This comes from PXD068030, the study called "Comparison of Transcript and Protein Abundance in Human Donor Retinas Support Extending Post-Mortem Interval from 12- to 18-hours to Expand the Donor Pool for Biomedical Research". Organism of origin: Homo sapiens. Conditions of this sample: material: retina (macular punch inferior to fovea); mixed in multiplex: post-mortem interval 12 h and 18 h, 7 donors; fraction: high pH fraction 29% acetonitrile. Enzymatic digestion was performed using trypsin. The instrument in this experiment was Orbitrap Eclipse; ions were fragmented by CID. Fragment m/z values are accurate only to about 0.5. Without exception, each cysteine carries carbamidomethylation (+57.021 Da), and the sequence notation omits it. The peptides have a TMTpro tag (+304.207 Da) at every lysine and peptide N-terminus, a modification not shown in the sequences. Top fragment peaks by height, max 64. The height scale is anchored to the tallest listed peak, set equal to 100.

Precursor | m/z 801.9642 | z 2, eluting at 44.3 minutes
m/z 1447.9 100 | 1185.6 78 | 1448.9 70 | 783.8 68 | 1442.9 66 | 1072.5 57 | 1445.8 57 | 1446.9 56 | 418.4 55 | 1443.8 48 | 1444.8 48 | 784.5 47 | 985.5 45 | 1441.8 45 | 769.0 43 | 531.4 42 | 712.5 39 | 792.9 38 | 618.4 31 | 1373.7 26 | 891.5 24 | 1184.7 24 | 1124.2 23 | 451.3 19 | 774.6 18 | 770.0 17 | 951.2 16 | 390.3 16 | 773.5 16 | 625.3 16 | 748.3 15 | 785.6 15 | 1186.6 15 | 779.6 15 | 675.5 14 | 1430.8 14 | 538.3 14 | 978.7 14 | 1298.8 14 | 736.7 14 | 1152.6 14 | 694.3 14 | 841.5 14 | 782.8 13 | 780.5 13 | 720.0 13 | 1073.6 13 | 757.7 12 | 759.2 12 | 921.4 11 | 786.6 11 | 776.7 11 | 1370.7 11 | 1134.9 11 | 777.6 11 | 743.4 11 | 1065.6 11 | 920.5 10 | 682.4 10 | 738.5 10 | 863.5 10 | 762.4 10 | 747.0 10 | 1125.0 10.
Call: LLSGSESSSK - 0.99
Modifications: only the fixed ones
Elemental formula: C56[13C]14H121N13[15N]4O24
Theoretical neutral mass: 1601.9121 Da
Intensity explained: 35%
Protein's organism: Homo sapiens
Residues the ladder does not order: none
Interpreted peaks:
* 451.3 = y1+
* 538.3 = y2+
* 625.3 = y3+
* 712.5 = y4+
* 841.5 = y5+
* 985.5 = y7+
* 1072.5 = y8+
* 1185.6 = y9+
* 418.4 = b1+
* 531.4 = b2+
* 618.4 = b3+
* 675.5 = b4+
* 762.4 = b5+
* 891.5 = b6+
* 978.7 = b7+
* 1065.6 = b8+
* 1152.6 = b9+
* 390.3 = a1+
* 863.5 = a6+
* 792.9 = parent-H2O++
* 1073.6 = y8+ iso1
* 1186.6 = y9+ iso1